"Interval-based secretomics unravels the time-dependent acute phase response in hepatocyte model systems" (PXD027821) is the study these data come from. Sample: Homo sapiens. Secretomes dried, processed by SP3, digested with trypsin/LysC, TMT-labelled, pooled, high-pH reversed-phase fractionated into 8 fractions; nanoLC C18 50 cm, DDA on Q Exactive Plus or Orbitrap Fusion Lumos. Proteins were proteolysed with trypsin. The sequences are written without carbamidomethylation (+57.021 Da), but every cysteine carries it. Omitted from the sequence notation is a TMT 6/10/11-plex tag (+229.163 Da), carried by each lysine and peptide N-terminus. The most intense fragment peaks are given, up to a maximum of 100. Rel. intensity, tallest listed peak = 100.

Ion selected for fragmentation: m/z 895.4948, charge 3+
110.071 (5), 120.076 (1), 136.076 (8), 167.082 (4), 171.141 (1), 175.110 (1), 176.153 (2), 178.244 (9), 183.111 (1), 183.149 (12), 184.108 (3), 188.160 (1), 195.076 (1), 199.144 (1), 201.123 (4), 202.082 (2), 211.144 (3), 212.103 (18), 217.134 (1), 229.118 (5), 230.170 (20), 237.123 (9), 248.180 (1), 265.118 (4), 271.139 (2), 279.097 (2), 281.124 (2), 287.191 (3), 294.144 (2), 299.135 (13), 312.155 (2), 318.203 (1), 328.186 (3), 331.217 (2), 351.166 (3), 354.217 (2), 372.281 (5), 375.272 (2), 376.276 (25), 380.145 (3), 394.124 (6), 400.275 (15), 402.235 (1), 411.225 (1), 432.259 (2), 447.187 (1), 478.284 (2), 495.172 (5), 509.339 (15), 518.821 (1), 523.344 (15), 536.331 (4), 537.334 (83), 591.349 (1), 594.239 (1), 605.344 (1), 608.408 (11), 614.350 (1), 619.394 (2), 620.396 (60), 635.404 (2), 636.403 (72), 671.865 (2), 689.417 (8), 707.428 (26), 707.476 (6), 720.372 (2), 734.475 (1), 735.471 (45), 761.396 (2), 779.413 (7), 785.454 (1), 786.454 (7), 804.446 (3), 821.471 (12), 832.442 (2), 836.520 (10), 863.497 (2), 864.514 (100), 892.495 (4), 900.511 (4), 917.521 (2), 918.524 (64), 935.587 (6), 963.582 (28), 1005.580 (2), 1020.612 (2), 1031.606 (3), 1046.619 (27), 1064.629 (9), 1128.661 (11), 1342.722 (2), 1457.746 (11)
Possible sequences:
  GLHVVEVTYDDVPIPNSPFK: 99%
Formula: C119[13C]8H196N26[15N]2O35
Calculated monoisotopic mass: 2683.4627 Da
Matched intensity: 91%
Bond coverage: 19 of 19
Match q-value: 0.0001
Protein match: Filamin-B (FLNB, O75369)
Residues: 1300-1319
Protein's organism: Homo sapiens
Peak assignments: H immonium at 110.07, Y immonium at 136.08, int. VT-H2O at 183.11, int. PI-CO at 183.15, int. PN-CO at 184.11, int. VV at 199.14, int. VT at 201.12, int. NS at 202.08, int. PI at 211.14, int. PN at 212.10, int. VE at 229.12, cleaved tag at 230.17, int. TY-CO at 237.12, int. TY at 265.12, int. YD at 279.10, int. PNS-H2O at 281.12, b1+ at 287.19, int. PNS at 299.14, int. DVP at 312.16, int. VVE at 328.19, y4++ at 354.22, a2+ at 372.28, y1+ at 376.28, int. TYD at 380.15, int. YDD at 394.12, b2+ at 400.28, y5-H2O++ at 402.24, int. TYDD at 495.17, a3+ at 509.34, y2+ at 523.34, b3+ at 537.33, b9-H2O++ at 605.34, a4+ at 608.41, b9++ at 614.35, y3+ at 620.40, b4+ at 636.40, b10++ at 671.87, y4-H2O+ at 689.42, y4+ at 707.43, a5+ at 707.48, b11-H2O++ at 720.37, b5+ at 735.47, y5-NH3+ at 804.45, y5+ at 821.47, a6+ at 836.52, b6+ at 864.51, y6-H2O+ at 900.51, y6+ at 918.52, a7+ at 935.59, b7+ at 963.58, y7+ at 1031.61, b8-H2O+ at 1046.62, b8+ at 1064.63, y8+ at 1128.66, b10+ at 1342.72, b11+ at 1457.75